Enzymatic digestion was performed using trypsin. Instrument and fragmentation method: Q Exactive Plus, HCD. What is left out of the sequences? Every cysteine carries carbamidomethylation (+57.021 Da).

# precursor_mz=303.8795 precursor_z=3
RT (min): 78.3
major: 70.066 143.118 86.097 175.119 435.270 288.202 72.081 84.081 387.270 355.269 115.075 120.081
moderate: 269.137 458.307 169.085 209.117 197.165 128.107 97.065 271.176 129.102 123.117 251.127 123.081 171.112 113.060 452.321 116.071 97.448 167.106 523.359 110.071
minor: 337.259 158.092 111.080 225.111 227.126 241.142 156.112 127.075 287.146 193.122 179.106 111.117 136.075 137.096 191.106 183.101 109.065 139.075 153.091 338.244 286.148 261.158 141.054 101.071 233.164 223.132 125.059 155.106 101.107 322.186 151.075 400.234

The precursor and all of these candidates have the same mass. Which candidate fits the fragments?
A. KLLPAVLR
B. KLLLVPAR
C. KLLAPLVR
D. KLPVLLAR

Candidate A, KLLPAVLR. Series b and y, matched ions: 7 for A, 2 for B, 4 for C and 1 for D.

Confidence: 99%
Marked peaks: 70.066 (immonium P) | 143.118 (int(AV-CO)) | 86.097 (immonium L/I) | 175.119 (y1) | 288.202 (y2) | 72.081 (immonium V) | 84.081 (immonium K-NH3) | 387.270 (y3) | 355.269 (b3) | 458.307 (y4) | 271.176 (y2-NH3) | 171.112 (int(AV)) | 452.321 (b4) | 523.359 (b5) | 337.259 (b3-H2O) | 158.092 (y1-NH3) | 338.244 (b3-NH3) | 101.107 (a1)